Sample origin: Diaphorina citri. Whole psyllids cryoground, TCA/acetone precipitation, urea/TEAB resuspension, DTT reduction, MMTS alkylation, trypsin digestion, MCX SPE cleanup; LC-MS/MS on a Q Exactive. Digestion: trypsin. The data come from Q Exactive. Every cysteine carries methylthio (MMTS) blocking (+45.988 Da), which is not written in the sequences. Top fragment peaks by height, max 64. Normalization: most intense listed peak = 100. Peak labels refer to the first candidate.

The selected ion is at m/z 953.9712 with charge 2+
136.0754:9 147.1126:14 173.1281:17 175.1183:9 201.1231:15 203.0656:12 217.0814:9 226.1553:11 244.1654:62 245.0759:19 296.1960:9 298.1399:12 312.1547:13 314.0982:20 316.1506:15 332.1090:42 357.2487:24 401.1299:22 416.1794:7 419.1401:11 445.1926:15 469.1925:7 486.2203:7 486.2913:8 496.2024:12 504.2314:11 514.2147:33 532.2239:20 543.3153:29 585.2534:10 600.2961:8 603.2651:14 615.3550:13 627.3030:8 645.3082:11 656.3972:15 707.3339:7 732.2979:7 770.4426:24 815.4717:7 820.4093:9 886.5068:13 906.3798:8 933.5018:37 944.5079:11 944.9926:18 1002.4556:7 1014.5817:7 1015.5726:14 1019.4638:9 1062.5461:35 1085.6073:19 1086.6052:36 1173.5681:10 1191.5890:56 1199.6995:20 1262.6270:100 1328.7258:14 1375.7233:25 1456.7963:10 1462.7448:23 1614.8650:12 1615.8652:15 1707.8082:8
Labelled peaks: 136.08 Imm-Y, 147.11 y1, 173.13 a2, 201.12 b2, 203.07 internal SD, 217.08 internal ES, 226.16 y2-18, 244.17 y2, 245.08 internal DE, 298.14 b3-18, 314.10 internal SDE-18, 316.15 b3, 332.11 internal SDE, 357.25 y3, 419.14 internal SDES, 445.19 b4, 486.29 y4, 504.23 a5, 514.21 b5-18, 532.22 b5, 543.32 y5, 627.30 b6-18, 645.31 b6, 656.40 y6, 770.44 y7, 933.50 y8, 1062.55 y9, 1173.57 y10-18, 1191.59 y10, 1262.63 y11, 1462.74 y13
Sequence: ISDESLAEEYNLGELPK
Match confidence: 99%
Mods: none | Molecular formula: C83H131N19O32 | Calculated monoisotopic mass: 1905.9208 Da | Share of listed intensity explained: 64% | Bonds covered: 15 of 16 | Protein's organism: Diaphorina citri | Observed mass: 1905.928 Da
Probable co-eluting peptide: KYSAQEIAQATVQALQR, charge 2, m/z 953.01; its peaks: 175.12 y1, 615.36 y5, 707.33 b6, 815.47 y7, 886.51 y8, 1085.61 y10